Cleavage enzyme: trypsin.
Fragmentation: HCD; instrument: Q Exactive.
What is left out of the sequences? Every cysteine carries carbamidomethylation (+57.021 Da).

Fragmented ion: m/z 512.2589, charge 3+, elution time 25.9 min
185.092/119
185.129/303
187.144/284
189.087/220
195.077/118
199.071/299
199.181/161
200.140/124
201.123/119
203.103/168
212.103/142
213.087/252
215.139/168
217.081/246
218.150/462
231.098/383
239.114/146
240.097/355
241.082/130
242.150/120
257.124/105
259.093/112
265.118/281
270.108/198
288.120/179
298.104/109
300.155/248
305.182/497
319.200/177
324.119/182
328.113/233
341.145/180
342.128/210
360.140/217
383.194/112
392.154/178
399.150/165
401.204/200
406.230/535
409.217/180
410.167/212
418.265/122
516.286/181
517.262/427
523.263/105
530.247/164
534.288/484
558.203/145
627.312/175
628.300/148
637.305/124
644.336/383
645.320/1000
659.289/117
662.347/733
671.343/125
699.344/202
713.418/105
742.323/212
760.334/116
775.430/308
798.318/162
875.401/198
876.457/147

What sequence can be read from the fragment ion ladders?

A neutral mass of 1533.755 Da follows from the precursor at m/z 512.2589 with charge 3+.

y series, reading in from the C-terminus, initial value water plus a proton (19.018):
y2 218.150: +199.132 = a gap consistent with A + K
y3 305.182: +87.032 = S
y4 406.230: +101.048 = T
y5 534.288: +128.058 = Q
y6 662.347: +128.059 = Q
y7 775.430: +113.083 = L/I
The whole peptide (MH+) lies 759.33 above the last y ion, matching an unread stretch

The b series goes from the N-terminus, and its starting value is a proton (1.007):
b2 185.129: +184.122 = a gap consistent with A + L/I
b3 300.155: +115.026 = D
b4 401.204: +101.049 = T
b5 530.247: +129.043 = E
b6 659.289: +129.042 = E
b7 760.334: +101.045 = T

Together the steps give [184.122 Da]DTEETLQQTS[199.132 Da], with each open stretch written as its mass. L stands for leucine or isoleucine, which have the same mass.

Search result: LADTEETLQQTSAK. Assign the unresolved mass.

184.122: LA, 184.121 by calculation
199.132: AK, 199.132 by calculation
Total: 1533.752 Da calculated, 1533.755 Da from the precursor.

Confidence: 99%
Fragment assignments:
- b2, 185.129
- internal TL-CO, 187.144
- internal TS, 189.087
- internal DT-H2O, 199.071
- y2-H2O, 200.140
- y2-NH3, 201.123
- internal TE-CO, 203.103
- internal TE-H2O, 213.087
- internal TL, 215.139
- internal DT, 217.081
- y2, 218.150
- internal TE, 231.098
- internal EE-H2O, 241.082
- internal LQ, 242.150
- internal QQ, 257.124
- internal EE, 259.093
- internal ADT-H2O, 270.108
- internal ADT, 288.120
- b3, 300.155
- y3, 305.182
- internal TEE-H2O, 342.128
- internal TEE, 360.140
- b4-H2O, 383.194
- b4, 401.204
- y4, 406.230
- y5-NH3, 517.262
- b5, 530.247
- y5, 534.288
- y6-H2O, 644.336
- y6-NH3, 645.320
- b6, 659.289
- y6, 662.347
- b7-H2O, 742.323
- b7, 760.334
- y7, 775.430